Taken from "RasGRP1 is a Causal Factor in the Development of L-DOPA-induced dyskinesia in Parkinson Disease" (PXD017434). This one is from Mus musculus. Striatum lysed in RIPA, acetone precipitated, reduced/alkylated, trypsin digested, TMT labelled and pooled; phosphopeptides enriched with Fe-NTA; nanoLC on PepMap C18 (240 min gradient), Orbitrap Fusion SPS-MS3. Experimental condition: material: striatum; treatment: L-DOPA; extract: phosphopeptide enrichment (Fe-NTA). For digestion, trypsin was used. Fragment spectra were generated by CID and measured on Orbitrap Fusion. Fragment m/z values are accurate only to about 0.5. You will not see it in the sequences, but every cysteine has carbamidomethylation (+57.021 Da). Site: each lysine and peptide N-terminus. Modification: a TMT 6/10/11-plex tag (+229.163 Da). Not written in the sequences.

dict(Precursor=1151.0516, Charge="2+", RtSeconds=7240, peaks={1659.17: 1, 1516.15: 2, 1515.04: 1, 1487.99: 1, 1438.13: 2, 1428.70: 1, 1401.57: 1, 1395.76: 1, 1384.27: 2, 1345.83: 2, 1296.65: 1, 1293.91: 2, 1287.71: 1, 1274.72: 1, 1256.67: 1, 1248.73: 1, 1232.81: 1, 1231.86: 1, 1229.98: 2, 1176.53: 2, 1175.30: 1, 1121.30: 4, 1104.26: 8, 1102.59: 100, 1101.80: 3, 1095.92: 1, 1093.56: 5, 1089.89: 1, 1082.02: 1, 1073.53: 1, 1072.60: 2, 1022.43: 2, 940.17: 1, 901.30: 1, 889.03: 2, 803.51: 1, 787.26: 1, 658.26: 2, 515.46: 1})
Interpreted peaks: none
Best hit: REES[+79.9663]EEGFQIPATITER
Confidence in the match: 90%
Modifications: phosphorylation on S4; Formula: C92[13C]4H155N25[15N]O37P; Theoretical neutral mass: 2300.0889 Da; Precursor error: -0.1 ppm; Cleavages seen: 0 of 16; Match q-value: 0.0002; Source protein: Serine/threonine-protein kinase DCLK1 (Dclk1, Q9JLM8); Protein positions: 389-405; Organism: Mus musculus; Observed mass: 2300.089 Da; Order not shown by the fragments: R1-R17